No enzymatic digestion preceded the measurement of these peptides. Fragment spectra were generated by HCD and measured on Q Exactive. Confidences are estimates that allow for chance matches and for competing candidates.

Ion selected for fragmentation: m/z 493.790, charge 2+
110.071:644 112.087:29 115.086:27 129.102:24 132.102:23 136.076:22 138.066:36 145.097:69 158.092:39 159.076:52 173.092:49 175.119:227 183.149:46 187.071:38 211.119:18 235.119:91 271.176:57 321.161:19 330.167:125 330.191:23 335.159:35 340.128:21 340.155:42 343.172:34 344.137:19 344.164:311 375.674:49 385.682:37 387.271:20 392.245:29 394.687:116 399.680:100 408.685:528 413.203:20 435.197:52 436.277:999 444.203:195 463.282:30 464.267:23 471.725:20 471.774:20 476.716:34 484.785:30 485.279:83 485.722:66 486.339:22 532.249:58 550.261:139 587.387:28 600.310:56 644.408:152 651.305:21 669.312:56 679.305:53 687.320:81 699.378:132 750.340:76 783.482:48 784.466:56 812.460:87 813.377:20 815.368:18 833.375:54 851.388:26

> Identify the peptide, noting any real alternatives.
- DARGTVVLR [secure]

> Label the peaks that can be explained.
112.087 R-17 immonium
158.092 y1-17
159.076 a2
175.119 y1
187.071 b2
271.176 y2-17
343.172 b3
387.271 y3
392.245 y7-17^2
436.277 y8^2
484.785 parent-18^2
485.279 parent-17^2
486.339 y4
587.387 y5
600.310 b6
644.408 y6
699.378 b7
783.482 y7-17
784.466 a8
812.460 b8